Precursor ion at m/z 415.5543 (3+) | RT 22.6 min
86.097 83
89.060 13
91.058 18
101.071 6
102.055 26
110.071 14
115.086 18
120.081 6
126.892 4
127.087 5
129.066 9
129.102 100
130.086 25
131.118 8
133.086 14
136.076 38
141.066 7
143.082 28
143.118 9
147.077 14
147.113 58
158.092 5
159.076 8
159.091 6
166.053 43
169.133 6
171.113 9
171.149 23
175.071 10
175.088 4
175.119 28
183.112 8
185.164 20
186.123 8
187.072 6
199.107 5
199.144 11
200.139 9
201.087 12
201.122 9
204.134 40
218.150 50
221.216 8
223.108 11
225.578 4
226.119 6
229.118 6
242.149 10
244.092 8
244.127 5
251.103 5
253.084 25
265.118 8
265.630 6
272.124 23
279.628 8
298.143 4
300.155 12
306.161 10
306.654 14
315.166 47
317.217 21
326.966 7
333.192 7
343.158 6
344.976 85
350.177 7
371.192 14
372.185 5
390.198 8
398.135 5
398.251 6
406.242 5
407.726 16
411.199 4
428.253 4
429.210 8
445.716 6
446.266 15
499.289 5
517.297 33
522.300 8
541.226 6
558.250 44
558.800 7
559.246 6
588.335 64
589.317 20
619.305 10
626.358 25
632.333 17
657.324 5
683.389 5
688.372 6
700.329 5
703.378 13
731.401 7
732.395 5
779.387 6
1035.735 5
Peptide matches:
  ADKNEVAAEVAK, secure
Modifications: none
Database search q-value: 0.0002
Protein match: Methionine--tRNA ligase, cytoplasmic (MARS1, P56192)
Residues the ladder does not order: A1-D2
Identified fragments: 102.06 -> E immonium | 129.10 -> y1-18 | 130.09 -> y1-17 | 147.11 -> y1 | 159.08 -> a2 | 187.07 -> b2 | 200.14 -> y2-18 | 201.12 -> y2-17 | 218.15 -> y2 | 242.15 -> internal VAA | 272.12 -> internal AAE | 279.63 -> b5^2 | 298.14 -> b3-17 | 300.16 -> internal EVA | 315.17 -> b3 | 317.22 -> y3 | 343.16 -> internal NEV | 371.19 -> internal EVAA | 372.19 -> internal KNE | 411.20 -> b4-18 | 428.25 -> y4-18 | 429.21 -> b4 | 446.27 -> y4 | 499.29 -> y5-18 | 517.30 -> y5 | 541.23 -> b5-17 | 558.25 -> b5 | 588.34 -> y6 | 657.32 -> b6

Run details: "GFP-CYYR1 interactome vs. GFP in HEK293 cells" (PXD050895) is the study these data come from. The biological material was derived from Homo sapiens. Sample conditions: strain: HEK293; material: cell lysate; extract: GFP-Trap affinity pull-down. Cleaved with trypsin. The fragmentation method was HCD, and the measurements were made on Q Exactive HF-X.